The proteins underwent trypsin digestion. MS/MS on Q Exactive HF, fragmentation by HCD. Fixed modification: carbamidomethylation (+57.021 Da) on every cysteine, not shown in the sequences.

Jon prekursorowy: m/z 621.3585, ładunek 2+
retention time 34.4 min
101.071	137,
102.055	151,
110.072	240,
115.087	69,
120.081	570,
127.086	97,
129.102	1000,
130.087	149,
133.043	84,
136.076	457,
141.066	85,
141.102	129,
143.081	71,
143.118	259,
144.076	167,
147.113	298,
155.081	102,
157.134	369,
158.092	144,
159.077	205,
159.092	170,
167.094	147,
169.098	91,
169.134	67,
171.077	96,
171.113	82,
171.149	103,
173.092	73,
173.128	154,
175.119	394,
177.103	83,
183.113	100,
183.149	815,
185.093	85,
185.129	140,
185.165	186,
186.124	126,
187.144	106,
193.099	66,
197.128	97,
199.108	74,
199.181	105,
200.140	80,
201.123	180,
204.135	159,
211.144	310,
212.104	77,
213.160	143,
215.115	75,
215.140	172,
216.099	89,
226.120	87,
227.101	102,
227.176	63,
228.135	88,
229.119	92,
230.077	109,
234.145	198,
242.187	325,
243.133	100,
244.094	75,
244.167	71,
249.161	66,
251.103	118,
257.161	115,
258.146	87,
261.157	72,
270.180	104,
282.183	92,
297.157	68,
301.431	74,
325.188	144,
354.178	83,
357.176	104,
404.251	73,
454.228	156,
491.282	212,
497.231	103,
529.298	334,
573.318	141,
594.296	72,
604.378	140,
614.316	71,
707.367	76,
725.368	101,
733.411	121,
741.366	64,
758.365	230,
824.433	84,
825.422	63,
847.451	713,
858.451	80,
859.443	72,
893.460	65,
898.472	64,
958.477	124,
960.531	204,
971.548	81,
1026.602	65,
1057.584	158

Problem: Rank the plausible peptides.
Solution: {"ALPINEISAVSK": 0.99}

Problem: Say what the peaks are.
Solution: 129.102 = y1-H2O, 847.451 = y8, 157.134 = a2, 529.298 = y10(2+), 147.113 = y1, 491.282 = y5, 960.531 = y9, 234.145 = y2, 1057.584 = y10, 454.228 = int PINE, 102.055 = imm(E), 130.087 = y1-NH3, 325.188 = int PIN, 185.129 = b2, 733.411 = y7, 357.176 = int INE, 282.183 = b3, 258.146 = int SAV, 404.251 = y4

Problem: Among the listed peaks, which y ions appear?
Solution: y1, y2, y4, y5, y7, y8, y9 and y10.

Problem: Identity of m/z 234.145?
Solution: The signal at m/z 234.145 is annotated y2: the last 2 residues (SK), charge 1+.